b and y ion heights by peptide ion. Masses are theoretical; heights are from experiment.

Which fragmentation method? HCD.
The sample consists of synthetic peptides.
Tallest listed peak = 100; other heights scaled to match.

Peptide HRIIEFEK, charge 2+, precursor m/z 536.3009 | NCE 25
147.113 : 58 [y1+]
276.155 : 19 [y2+]
398.727 : 5 [b6++]
423.224 : 34 [y3+]
463.248 : 49 [b7++]
520.335 : 8 [b4+]
552.266 : 7 [y4+]
649.378 : 45 [b5+]
665.350 : 6 [y5+]
778.435 : 9 [y6+]
796.446 : 30 [b6+]
925.489 : 100 [b7+]

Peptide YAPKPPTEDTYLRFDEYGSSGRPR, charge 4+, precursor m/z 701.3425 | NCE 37
175.119 : 10 [y1+]
235.108 : 11 [b2+]
272.172 : 11 [y2+]
330.183 : 3 [y6++]
358.694 : 4 [y7++]
440.225 : 15 [y8++]
504.746 : 19 [y9++]
562.260 : 10 [y10++]
572.326 : 3 [y5+]
601.964 : 25 [y15+++]
635.794 : 4 [y11++]
640.306 : 9 [y16+++]
683.320 : 11 [y17+++]
716.380 : 6 [y7+]
717.003 : 28 [y18+++]
744.348 : 7 [b19+++]
749.354 : 100 [y19+++]
781.705 : 90 [y20+++]
824.403 : 4 [y21+++]
851.918 : 3 [y14++]
879.443 : 5 [y8+]
902.442 : 13 [y15++]
959.956 : 9 [y16++]
1008.486 : 11 [y9+]
1024.477 : 8 [y17++]
1075.001 : 15 [y18++]
1116.018 : 5 [b19++]
1123.527 : 18 [y19++]
1172.054 : 6 [y20++]

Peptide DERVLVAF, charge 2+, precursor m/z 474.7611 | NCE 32
166.086 : 100 [y1+]
237.123 : 34 [y2+]
401.178 : 8 [b3+]
500.246 : 12 [b4+]
613.330 : 49 [b5+]
712.399 : 66 [b6+]
783.436 : 37 [b7+]

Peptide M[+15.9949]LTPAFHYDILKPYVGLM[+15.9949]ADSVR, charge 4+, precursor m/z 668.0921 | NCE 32
175.119 : 17 [y1+]
261.127 : 100 [b2+]
347.663 : 14 [y6++]
361.219 : 29 [y3+]
362.174 : 22 [b3+]
404.205 : 6 [y7++]
476.246 : 21 [y4+]
482.250 : 5 [y9++]
547.283 : 47 [y5+]
612.308 : 43 [y11++]
676.356 : 9 [y12++]
677.333 : 9 [b6+]
694.319 : 38 [y6+]
714.035 : 6 [y18+++]
770.065 : 46 [y20+++]
799.394 : 5 [b21+++]
803.747 : 21 [y21+++]
807.403 : 16 [y7+]
846.953 : 9 [y15++]
864.424 : 70 [y8+]
928.485 : 20 [y16++]
963.493 : 35 [y9+]
997.014 : 6 [y17++]
1126.556 : 10 [y10+]
1223.609 : 54 [y11+]